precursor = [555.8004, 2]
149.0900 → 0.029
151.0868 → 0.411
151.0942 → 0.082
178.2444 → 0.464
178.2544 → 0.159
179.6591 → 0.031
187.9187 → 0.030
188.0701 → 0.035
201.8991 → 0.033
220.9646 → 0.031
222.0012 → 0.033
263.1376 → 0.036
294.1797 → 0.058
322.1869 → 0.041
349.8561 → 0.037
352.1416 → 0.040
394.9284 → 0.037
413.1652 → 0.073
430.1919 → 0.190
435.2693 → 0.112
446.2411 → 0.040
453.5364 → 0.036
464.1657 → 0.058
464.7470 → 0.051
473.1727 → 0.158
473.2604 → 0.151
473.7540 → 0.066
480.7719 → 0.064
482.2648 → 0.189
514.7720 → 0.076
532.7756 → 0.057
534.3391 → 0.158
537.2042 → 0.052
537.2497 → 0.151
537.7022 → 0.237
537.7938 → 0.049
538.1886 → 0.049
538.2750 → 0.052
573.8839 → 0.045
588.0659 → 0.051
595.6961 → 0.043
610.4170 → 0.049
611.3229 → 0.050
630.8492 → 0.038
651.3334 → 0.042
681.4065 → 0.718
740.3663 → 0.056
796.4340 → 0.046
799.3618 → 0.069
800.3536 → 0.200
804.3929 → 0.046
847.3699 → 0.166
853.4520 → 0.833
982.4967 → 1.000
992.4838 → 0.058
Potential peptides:
* KEGDFVLRF 99%
Molecular formula: C52H79N13O14; Precursor error: -0.6 ppm; Protein: Calpain-1 catalytic subunit (CAPN1, P07384); Location: 505-513; Measured neutral mass: 1109.586 Da; Order not shown by the fragments: none
Assignments: 322.19 is y2, 413.17 is b4-NH3, 430.19 is b4, 435.27 is y3, 464.75 is b8-NH3²⁺, 473.26 is b8²⁺, 534.34 is y4, 681.41 is y5, 796.43 is y6, 853.45 is y7, 982.50 is y8

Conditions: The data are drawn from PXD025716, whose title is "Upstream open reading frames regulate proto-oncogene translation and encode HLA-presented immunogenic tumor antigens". Species sampled: Homo sapiens. Sample details: material: CD34-enriched hematopoietic progenitor cells from mobilized blood; clinical group: benign (no hematological malignancy); extract: HLA class I peptides (W6/32 immunoaffinity); method: nano-LC-MS/MS, Orbitrap Fusion Lumos, CID, positive. Sample preparation did not include digestion with a protease. Ion dissociation was performed by CID.